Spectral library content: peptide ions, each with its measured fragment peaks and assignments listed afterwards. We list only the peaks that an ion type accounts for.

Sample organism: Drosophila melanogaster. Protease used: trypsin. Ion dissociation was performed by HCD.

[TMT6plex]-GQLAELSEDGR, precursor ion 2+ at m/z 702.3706
232.141; 1.00 y2
230.170; 0.50 tag ion
728.416; 0.47 b5
175.119; 0.29 y1
415.251; 0.29 b2
599.373; 0.26 b4
528.337; 0.20 b3
158.093; 0.19 y1-NH3
676.329; 0.18 y6
1172.604; 0.17 b9
287.192; 0.12 b1
700.423; 0.11 a5
841.502; 0.11 b6
387.257; 0.11 a2
500.340; 0.11 a3
347.168; 0.10 y3
112.087; 0.09 Imm-R-NH3
928.533; 0.09 b7
201.087; 0.08 int AE
201.124; 0.07 int LS
217.082; 0.07 int SE
215.114; 0.07 y2-NH3
989.492; 0.06 y9
173.092; 0.06 int AE-CO
876.406; 0.06 y8
245.077; 0.05 int ED
199.072; 0.05 int SE-H2O
805.370; 0.05 y7
330.141; 0.04 y3-NH3
571.378; 0.04 a4
563.241; 0.04 y5
259.198; 0.04 a1
910.521; 0.04 b7-H2O
173.129; 0.04 int LS-CO
442.233; 0.04 int QLAE
314.172; 0.04 int LAE
227.067; 0.03 int ED-H2O
189.087; 0.03 int SE-CO
693.365; 0.03 p-H2O(2+)
1154.594; 0.03 b9-H2O
183.113; 0.03 int LS-H2O
Confidence in the match: 99%

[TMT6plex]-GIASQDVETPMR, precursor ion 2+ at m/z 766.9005
801.431; 1.00 b6
175.119; 0.90 y1
287.191; 0.75 b1
230.170; 0.74 tag ion
386.185; 0.65 y3-NH3
471.312; 0.53 b3
400.276; 0.39 b2
403.212; 0.31 y3
331.125; 0.30 int SQD
158.093; 0.30 y1-NH3
732.371; 0.28 y6
372.281; 0.24 a2
289.133; 0.22 y2-NH3
402.161; 0.21 int ASQD
259.197; 0.20 a1
443.318; 0.15 a3
Confidence in the match: 99%

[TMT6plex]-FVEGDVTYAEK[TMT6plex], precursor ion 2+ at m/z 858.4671
230.170; 1.00 tag ion
777.400; 0.57 b5
377.239; 0.39 b1
376.276; 0.30 y1
349.244; 0.21 a1
605.351; 0.19 b3
476.308; 0.19 b2
977.516; 0.19 b7
576.357; 0.17 y3
876.469; 0.16 b6
840.470; 0.15 y5
739.421; 0.14 y4
505.320; 0.13 y2
939.538; 0.13 y6
1111.584; 0.12 y8
136.076; 0.11 Imm-Y
1240.630; 0.08 y9
448.313; 0.08 a2
1339.697; 0.07 y10
1211.616; 0.07 b9
1140.580; 0.07 b8
1340.660; 0.06 b10
959.507; 0.06 b7-H2O
120.081; 0.05 Imm-F
1122.570; 0.04 b8-H2O
662.372; 0.04 b4
1054.564; 0.03 y7
201.124; 0.03 int VT
949.524; 0.03 a7
229.119; 0.03 int VE
373.173; 0.02 int GDVT
849.467; 0.02 p-H2O(2+)
759.390; 0.02 b5-H2O
401.168; 0.02 int VEGD
265.119; 0.02 int TY
822.457; 0.02 y5-H2O
302.099; 0.02 int EGD
848.479; 0.02 a6
559.331; 0.02 y3-NH3
487.309; 0.02 y2-H2O
Confidence in the match: 99%

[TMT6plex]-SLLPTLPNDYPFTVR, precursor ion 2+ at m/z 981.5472
430.288; 1.00 b2
782.422; 0.82 y6
543.372; 0.70 b3
317.203; 0.60 b1
230.170; 0.56 tag ion
175.119; 0.41 y1
402.292; 0.37 a2
1419.732; 0.27 y12
515.377; 0.25 a3
327.130; 0.21 int PND
136.076; 0.19 Imm-Y
1109.548; 0.18 y9 isotope
289.208; 0.15 a1
1108.539; 0.15 y9
854.558; 0.14 b6
741.473; 0.12 b5
120.081; 0.12 Imm-F
619.359; 0.10 y5
201.124; 0.10 int TV
212.104; 0.10 int PN
602.332; 0.09 y5-NH3
199.108; 0.09 int PT
346.177; 0.09 int PFT
158.093; 0.09 y1-NH3
181.098; 0.09 int PT-H2O
412.277; 0.08 b2-H2O
826.562; 0.08 a6
1402.716; 0.07 y12-NH3
171.113; 0.07 int PT-CO
274.188; 0.07 y2
245.129; 0.07 int PF
490.195; 0.06 int PNDY
358.210; 0.06 y3-NH3
723.465; 0.06 b5-H2O
328.167; 0.05 int PFT-H2O
211.144; 0.05 int LP
217.134; 0.05 int PF-CO
836.553; 0.04 b6-H2O
Confidence in the match: 99%